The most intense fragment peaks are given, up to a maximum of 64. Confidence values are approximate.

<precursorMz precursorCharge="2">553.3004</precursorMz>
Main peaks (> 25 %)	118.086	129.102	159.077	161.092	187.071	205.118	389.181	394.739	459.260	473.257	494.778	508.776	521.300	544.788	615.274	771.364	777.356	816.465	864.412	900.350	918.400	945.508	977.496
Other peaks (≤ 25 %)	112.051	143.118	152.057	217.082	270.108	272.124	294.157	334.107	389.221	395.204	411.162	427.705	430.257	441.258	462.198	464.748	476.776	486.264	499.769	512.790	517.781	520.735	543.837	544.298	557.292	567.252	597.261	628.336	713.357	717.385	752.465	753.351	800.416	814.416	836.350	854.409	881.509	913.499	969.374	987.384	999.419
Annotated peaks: [(161.092, "y2"), (272.124, "y3-H2O"), (389.221, "b3"), (464.748, "b8-NH3²⁺"), (473.257, "b8²⁺"), (499.769, "b9-H2O²⁺"), (508.776, "b9²⁺"), (521.300, "prec-CH4SO²⁺"), (544.298, "prec-H2O²⁺"), (544.788, "prec-NH3²⁺"), (752.465, "b7-CH4SO"), (800.416, "y8-CH4SO"), (816.465, "b7"), (864.412, "y8"), (881.509, "b8-CH4SO"), (913.499, "y9-CH4SO"), (945.508, "b8"), (977.496, "y9")]
Putative IDs:
1. KLM[Oxidation]KEGLEAA, 0.99
Elemental formula: C47H84N12O16S
Monoisotopic mass: 1104.5849 Da
Mass error: +1.2 ppm
Intensity explained: 31%
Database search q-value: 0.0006
Protein: Betaine--homocysteine S-methyltransferase 1 (BHMT, Q93088)
Location: 229-238
Observed mass: 1104.586 Da
Order taken from the database: K4-L7
Probable co-eluting peptide: DAM[Oxidation]GVHTGDSV, charge 2, m/z 552.74; its peaks: y1 118.086, b2 187.071, y2 205.118, b3 334.107, y6 615.274, y8 771.364, b9 900.350, y9 918.400, b10 987.384

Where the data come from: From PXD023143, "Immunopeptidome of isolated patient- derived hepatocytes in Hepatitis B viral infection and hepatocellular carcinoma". The analysed material came from Homo sapiens. Conditions of this sample: extract: HLA-I bound peptides (immunoprecipitation). Protease: none. Spectra were acquired by HCD fragmentation; the instrument was Orbitrap Fusion Lumos.